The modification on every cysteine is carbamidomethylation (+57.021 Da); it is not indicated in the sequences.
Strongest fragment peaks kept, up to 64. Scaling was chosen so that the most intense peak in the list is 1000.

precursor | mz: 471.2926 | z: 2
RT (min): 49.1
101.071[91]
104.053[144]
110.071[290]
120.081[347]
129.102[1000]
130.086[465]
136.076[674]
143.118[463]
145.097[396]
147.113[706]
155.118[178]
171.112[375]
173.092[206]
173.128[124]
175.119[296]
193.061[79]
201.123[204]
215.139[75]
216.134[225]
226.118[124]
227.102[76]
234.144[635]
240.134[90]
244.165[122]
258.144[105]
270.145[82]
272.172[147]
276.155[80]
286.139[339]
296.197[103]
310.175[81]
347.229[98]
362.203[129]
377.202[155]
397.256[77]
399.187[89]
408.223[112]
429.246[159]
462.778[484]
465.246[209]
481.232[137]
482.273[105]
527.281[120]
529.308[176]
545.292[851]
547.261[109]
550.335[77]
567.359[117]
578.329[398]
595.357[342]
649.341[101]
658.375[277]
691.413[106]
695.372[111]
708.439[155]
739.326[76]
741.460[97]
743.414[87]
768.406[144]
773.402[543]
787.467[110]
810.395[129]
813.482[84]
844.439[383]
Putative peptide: [+26.0157]-KGNVGLISK
Estimated probability: 0.80
Close rivals: none of these (confidence 0.20)
Precursor neutral mass: 940.571 Da
Identified fragments:
- 147.113: y1
- 234.144: y2
- 347.229: y3
- 787.467: y8
- 155.118: b1
- 482.273: b5
- 595.357: b6
- 708.439: b7
- 129.102: y1-H2O
- 130.086: y1-NH3
- 216.134: y2-H2O
- 408.223: b4-NH3
- 465.246: b5-NH3
- 578.329: b6-NH3
- 691.413: b7-NH3
- 567.359: a6
- 462.778: p-NH3 2+

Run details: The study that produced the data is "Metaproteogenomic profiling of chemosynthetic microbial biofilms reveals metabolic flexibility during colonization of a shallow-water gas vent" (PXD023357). Proteolytic enzyme: trypsin.